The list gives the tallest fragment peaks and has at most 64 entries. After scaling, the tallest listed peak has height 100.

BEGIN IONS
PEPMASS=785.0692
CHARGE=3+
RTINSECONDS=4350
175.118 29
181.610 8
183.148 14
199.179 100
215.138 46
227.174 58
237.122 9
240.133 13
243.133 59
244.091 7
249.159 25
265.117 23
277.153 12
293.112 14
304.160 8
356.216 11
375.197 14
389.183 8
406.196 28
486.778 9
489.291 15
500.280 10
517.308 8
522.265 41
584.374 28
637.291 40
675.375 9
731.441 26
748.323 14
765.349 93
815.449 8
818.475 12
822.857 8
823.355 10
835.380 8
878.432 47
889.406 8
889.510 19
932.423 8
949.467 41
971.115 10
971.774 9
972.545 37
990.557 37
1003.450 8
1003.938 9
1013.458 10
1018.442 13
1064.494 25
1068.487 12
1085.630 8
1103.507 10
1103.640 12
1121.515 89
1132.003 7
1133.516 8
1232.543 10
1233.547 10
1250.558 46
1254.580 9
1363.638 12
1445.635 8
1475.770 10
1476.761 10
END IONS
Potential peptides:
#1 KQTLLFSATLEGDAIQDFAER, probability 0.99
Modified residues: none
Monoisotopic mass: 2352.1961 Da
Share of listed intensity explained: 75%
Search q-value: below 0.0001
Precursor neutral mass: 2352.186 Da
Order not fixed by the main ion series: K1-L5
Marked peaks: y1 = 175.12 | internal-LL-CO = 199.18 | internal-TL = 215.14 | internal-LL = 227.17 | b2-NH3 = 240.13 | internal-LE = 243.13 | internal-QD = 244.09 | y2 = 304.16 | y3 = 375.20 | b9-H2O(2+) = 486.78 | y4 = 522.27 | b5 = 584.37 | y5 = 637.29 | b6 = 731.44 | y6-NH3 = 748.32 | y6 = 765.35 | b7 = 818.48 | y7 = 878.43 | b8 = 889.51 | y8 = 949.47 | b9-H2O = 972.55 | b9 = 990.56 | y9 = 1064.49 | b10-H2O = 1085.63 | y10-H2O = 1103.51 | b10 = 1103.64 | y10 = 1121.52 | y11-H2O = 1232.54 | y11-H2O isotope = 1233.55 | y11 = 1250.56 | y12 = 1363.64 | b14 = 1475.77 | b14 isotope = 1476.76

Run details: Peptides were generated by digestion with trypsin. Acquisition details: instrument Orbitrap Fusion Lumos, fragmentation HCD.